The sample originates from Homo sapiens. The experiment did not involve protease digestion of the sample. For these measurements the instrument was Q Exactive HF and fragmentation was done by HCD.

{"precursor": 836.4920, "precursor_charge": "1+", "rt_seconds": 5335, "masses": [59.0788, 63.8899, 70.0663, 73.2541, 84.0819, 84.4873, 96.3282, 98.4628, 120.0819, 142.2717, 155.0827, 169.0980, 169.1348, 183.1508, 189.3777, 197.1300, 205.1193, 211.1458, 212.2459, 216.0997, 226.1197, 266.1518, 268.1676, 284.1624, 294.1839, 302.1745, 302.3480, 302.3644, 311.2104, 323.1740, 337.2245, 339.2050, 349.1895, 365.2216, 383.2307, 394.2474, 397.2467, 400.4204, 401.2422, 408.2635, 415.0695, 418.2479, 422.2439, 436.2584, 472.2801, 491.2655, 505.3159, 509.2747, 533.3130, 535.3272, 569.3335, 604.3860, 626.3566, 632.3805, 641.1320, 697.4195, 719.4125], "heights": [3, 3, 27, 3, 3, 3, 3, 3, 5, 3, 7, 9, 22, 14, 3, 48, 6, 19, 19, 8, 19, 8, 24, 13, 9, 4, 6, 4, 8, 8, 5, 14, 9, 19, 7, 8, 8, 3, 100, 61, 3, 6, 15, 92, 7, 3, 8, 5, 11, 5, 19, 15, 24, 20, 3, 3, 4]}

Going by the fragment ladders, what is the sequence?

A neutral mass of 835.485 Da follows from the precursor at m/z 836.4920 with charge 1+.

Starting from water plus a proton (19.018), the y series reads from the C-terminus:
y2 205.1193: +186.1015 = tentatively S + V, order unknown
y4 401.2422: +196.1229 = tentatively P + V, order unknown
y5 472.2801: +71.0379 = A
y6 569.3335: +97.0534 = P
y7 626.3566: +57.0231 = G
Delta (MH+ - last y): 210.14 = tentatively L/I + P, order unknown

In the b series, reading runs from the N-terminus and begins at a proton (1.007):
b2 211.1458: +210.1385 = tentatively L/I + P, order unknown
b3 268.1676: +57.0218 = G
b4 365.2216: +97.0540 = P
b5 436.2584: +71.0368 = A
b6 533.3130: +97.0546 = P
b7 632.3805: +99.0675 = V
b8 719.4125: +87.0320 = S
What remains between the final b ion and the whole peptide (MH+, less water)? 99.07 = V

Combined: [210.1385]GPAPVSV. These steps give only the mass of each gap.

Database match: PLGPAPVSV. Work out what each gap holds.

210.1385 = PL (calculated 210.137)
The whole peptide comes to 835.480 Da, against 835.485 measured.

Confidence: very strong, 99%
Fragment annotation: y2 (205.1193), y4 (401.2422), y5 (472.2801), y6 (569.3335), y7 (626.3566), b2 (211.1458), b3 (268.1676), b4 (365.2216), b5 (436.2584), b6 (533.3130), b7 (632.3805), b8 (719.4125), y4-H2O (383.2307), b5-H2O (418.2479), a2 (183.1508), a4 (337.2245), a5 (408.2635), a6 (505.3159), a7 (604.3860), internal GP (155.0827), internal PA (169.0980), internal PV-CO (169.1348), internal PV (197.1300), internal GPA (226.1197), internal PAP (266.1518), internal PVS (284.1624), internal GPAP (323.1740), internal LGPA (339.2050), imm(P) (70.0663)